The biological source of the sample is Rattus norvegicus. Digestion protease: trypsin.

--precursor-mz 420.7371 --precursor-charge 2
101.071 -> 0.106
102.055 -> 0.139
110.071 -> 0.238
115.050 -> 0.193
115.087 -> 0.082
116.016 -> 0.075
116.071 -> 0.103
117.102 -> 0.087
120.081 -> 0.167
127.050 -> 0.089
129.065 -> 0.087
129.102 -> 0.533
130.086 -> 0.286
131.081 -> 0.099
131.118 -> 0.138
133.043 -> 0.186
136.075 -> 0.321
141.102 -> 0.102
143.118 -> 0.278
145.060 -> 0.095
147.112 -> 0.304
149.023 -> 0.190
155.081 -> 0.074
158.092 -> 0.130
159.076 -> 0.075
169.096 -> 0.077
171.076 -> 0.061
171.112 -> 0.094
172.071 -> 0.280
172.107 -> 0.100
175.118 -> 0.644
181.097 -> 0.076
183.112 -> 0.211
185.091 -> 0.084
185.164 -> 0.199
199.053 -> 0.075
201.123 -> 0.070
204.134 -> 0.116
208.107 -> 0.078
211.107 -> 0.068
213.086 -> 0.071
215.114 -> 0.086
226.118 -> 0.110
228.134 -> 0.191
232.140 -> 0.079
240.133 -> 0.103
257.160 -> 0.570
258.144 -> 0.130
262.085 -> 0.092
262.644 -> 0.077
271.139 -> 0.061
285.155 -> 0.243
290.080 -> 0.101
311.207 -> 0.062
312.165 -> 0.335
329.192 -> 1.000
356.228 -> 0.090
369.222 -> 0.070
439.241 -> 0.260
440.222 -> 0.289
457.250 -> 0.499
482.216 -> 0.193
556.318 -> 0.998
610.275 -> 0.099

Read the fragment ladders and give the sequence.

Precursor m/z 420.7371 at 2+ works out to 839.460 Da neutral mass.

y series | from C-terminus | start H2O + H+ (19.018):
y1 175.118: +156.100 = R
y2 232.140: +57.022 = G
y3 329.192: +97.052 = P
y4 457.250: +128.058 = Q
y5 556.318: +99.068 = V
The whole peptide (MH+) lies 284.15 above the last y ion, matching tentatively Q + R, order unknown

b series, reading in from the N-terminus, initial value a proton (1.007):
b 115.050: +114.043 = possibly N, or G + G
b 172.071: +57.021 = G
b 285.155: +113.084 = L/I

Combined: [114.043]GLVQPGR. These steps give only the mass of each gap. L is written for L/I.

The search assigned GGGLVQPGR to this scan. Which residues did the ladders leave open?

114.043: GG, 114.043 by calculation
Total: 839.461 Da calculated, 839.460 Da from the precursor.

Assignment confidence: 99%
Assignments: 175.118: y1; 232.140: y2; 329.192: y3; 457.250: y4; 556.318: y5; 115.050: b2; 172.071: b3; 285.155: b4; 158.092: y1-NH3; 215.114: y2-NH3; 312.165: y3-NH3; 439.241: y4-H2O; 440.222: y4-NH3; 257.160: a4; 228.134: internal GGL; 101.071: Imm-Q